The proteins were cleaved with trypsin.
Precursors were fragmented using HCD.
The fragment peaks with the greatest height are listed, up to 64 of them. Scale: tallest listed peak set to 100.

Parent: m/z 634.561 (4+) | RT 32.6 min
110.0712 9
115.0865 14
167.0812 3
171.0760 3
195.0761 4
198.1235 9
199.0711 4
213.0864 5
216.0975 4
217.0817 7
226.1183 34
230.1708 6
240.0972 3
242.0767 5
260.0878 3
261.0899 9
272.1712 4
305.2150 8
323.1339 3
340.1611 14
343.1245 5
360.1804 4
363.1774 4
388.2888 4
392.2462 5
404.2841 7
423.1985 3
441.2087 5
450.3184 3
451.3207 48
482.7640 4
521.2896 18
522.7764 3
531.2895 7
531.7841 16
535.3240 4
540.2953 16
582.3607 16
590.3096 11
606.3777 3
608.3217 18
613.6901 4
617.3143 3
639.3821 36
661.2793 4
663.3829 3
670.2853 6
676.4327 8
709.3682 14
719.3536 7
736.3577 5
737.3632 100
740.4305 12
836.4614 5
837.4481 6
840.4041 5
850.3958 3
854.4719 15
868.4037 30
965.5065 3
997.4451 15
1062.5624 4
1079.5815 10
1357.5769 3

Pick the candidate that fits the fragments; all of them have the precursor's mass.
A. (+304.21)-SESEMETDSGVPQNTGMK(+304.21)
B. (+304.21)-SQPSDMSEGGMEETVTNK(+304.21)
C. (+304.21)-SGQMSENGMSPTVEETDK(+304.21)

(+304.21)-SESEMETDSGVPQNTGMK(+304.21), listed as A. Matched b and y ions stand at 14 for A, 2 for B and 2 for C.

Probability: 99%
What each peak is: 198.1235 = int(PQ-28); 199.0711 = int(ES-18); 216.0975 = int(NT); 217.0817 = int(ES); 226.1183 = int(PQ); 242.0767 = int(DSG-18); 260.0878 = int(DSG); 261.0899 = int(EM); 305.2150 = tag ion; 340.1611 = int(PQN); 392.2462 = b1; 441.2087 = int(PQNT); 451.3207 = y1; 482.7640 = y6-18^2; 521.2896 = b2; 531.2895 = y7-18^2; 531.7841 = y7-17^2; 540.2953 = y7^2; 582.3607 = y2; 590.3096 = b3-18; 608.3217 = b3; 639.3821 = y3; 709.3682 = a4; 719.3536 = b4-18; 737.3632 = b4; 740.4305 = y4; 836.4614 = y5-18; 837.4481 = y5-17; 840.4041 = a5; 850.3958 = b5-18; 854.4719 = y5; 868.4037 = b5; 965.5065 = y6-17; 997.4451 = b6; 1062.5624 = y7-17; 1079.5815 = y7; 1357.5769 = b10